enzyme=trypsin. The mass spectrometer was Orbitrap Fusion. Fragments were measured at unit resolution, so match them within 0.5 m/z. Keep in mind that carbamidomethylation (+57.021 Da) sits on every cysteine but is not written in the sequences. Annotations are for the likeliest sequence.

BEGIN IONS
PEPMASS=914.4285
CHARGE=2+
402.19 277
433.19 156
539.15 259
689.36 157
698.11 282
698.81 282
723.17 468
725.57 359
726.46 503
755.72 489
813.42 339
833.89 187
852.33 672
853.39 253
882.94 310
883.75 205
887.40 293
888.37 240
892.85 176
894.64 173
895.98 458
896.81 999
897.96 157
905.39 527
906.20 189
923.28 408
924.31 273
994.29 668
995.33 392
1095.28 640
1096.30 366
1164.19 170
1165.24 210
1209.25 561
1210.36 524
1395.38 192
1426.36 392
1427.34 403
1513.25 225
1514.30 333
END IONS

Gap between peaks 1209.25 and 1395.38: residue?
The two peaks differ by 186.13; this matches tryptophan (W), residue mass 186.08.

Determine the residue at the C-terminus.
Lysine [K].

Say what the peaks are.
y4 402.19
y5 539.15
y7 723.17
y8 852.33
y9 923.28
y10 994.29
y11 1095.28
y12 1209.25
y13 1395.38
y13²⁺ 698.11
y14²⁺ 755.72
y15²⁺ 813.42
b4 433.19
b7 833.89
b13 1426.36
b14 1513.25
y13-H2O²⁺ 689.36
parent-H2O²⁺ 905.39
y8 isotope 853.39
y9 isotope 924.31
y10 isotope 995.33
y11 isotope 1096.30
y12 isotope 1210.36
b13 isotope 1427.34

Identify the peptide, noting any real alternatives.
TTDDWNTAAEALHSPAK, probability 0.99